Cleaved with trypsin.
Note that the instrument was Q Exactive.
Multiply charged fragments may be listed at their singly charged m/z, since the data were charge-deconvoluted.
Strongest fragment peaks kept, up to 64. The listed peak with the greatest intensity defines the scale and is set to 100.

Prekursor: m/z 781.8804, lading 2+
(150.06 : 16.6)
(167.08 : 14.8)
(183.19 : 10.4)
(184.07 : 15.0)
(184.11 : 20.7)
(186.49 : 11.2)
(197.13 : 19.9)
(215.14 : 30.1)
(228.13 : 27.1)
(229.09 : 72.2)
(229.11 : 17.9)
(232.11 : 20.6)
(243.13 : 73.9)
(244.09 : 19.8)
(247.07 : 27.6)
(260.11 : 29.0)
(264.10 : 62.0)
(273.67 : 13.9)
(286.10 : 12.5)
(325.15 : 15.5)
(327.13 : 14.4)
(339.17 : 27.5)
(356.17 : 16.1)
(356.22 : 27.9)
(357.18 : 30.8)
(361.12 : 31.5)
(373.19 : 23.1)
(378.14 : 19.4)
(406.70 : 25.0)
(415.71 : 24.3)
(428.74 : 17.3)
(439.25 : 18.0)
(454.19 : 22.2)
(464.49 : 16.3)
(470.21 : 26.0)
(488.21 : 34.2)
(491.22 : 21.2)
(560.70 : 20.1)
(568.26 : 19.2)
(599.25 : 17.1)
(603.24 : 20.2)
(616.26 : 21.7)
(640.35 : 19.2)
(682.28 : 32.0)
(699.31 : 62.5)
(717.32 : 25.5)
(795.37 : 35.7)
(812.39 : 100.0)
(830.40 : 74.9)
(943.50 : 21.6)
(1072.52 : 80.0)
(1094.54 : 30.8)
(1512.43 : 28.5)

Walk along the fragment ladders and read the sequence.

The precursor is at m/z 781.8804, its charge is 2+, and its neutral mass is 1561.746 Da.

y series | from C-terminus | start H2O + H+ (19.018):
y1 150.06: +131.04 = M
y2 264.10: +114.04 = N
y3 378.14: +114.04 = N
y4 491.22: +113.08 = L/I
From: last y ion; to: whole peptide (MH+); difference: 1071.53 = a gap, not read here

With a proton (1.007) as the starting point, the b ladder from the N-terminus reads:
b2 260.11: +259.10 = a gap that could be C + R, or M + Q
b3 373.19: +113.08 = L/I
b4 488.21: +115.02 = D
b6 717.32: +229.11 = a gap that could be Q + T
b7 830.40: +113.08 = L/I
b8 943.50: +113.10 = L/I

From b 943.50, y 491.22 and the neutral mass: 129.04 = E

Putting the steps together: <259.10>LD<229.11>LLELNNM. This is not a full sequence. Leu and Ile weigh the same, so both are written L.

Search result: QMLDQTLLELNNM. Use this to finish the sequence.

259.10 Da is QM, whose residues add up to 259.099.
229.11 Da is QT, whose residues add up to 229.106.
Its calculated mass is 1561.748 Da, and the precursor gives 1561.746.

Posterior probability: 0.99
Fragment matches: 150.06 is y1, 197.13 is internal TL-H2O, 215.14 is internal TL, 228.13 is internal LN, 229.09 is internal NN, 232.11 is a2, 243.13 is internal LE, 244.09 is internal DQ, 247.07 is y2-NH3, 260.11 is b2, 264.10 is y2, 356.17 is b3-NH3, 356.22 is internal LLE, 357.18 is internal LDQ, 361.12 is y3-NH3, 373.19 is b3, 378.14 is y3, 470.21 is b4-H2O, 488.21 is b4, 491.22 is y4, 599.25 is b5-NH3, 603.24 is y5-NH3, 699.31 is b6-H2O, 717.32 is b6, 812.39 is b7-H2O, 830.40 is b7, 943.50 is b8, 1072.52 is b9